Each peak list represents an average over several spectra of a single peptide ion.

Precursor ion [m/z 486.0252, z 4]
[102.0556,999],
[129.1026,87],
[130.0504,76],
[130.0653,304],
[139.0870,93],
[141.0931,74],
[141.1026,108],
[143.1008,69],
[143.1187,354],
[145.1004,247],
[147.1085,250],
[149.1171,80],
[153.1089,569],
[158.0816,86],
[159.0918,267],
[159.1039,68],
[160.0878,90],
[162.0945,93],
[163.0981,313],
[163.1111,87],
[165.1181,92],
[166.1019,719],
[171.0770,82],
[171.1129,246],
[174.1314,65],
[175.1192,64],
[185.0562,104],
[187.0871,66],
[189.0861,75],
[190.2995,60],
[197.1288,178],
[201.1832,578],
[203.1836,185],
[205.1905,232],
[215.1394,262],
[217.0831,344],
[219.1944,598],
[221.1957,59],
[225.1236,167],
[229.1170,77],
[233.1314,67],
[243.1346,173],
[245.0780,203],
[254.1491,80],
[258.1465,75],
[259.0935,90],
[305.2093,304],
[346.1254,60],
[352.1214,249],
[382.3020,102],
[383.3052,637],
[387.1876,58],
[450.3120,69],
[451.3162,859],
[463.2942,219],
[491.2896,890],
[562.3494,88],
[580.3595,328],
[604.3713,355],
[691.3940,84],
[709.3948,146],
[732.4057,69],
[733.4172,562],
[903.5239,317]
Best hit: [iTRAQ8plex]-WLELGLTDEEK[iTRAQ8plex] (high)
Chemical formula: C74[13C]14H141N19[15N]2O27 | Monoisotopic mass: 1940.0716 Da | Bonds covered: 7 of 10 | From protein: DNA-directed RNA polymerase subunit beta (rpoB, P0A8V2) | Location: 997-1007 | Residues the ladder does not order: L4-G5, L6-D8
Matched peaks: 451.3162 -> y1 +K[iTRAQ8plex] | 580.3595 -> y2 +E | 709.3948 -> y3 +E | 491.2896 -> b1 +[iTRAQ8plex]-W | 604.3713 -> b2 +L | 733.4172 -> b3 +E | 903.5239 -> b5 +LG | 562.3494 -> y2-H2O | 691.3940 -> y3-H2O | 463.2942 -> a1 | 346.1254 -> internal TDE | 387.1876 -> internal GLTD | 102.0556 -> imm E | 159.0918 -> imm W | 305.2093 -> cleaved tag

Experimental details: The sample comes from Escherichia coli. The method of fragmentation was HCD.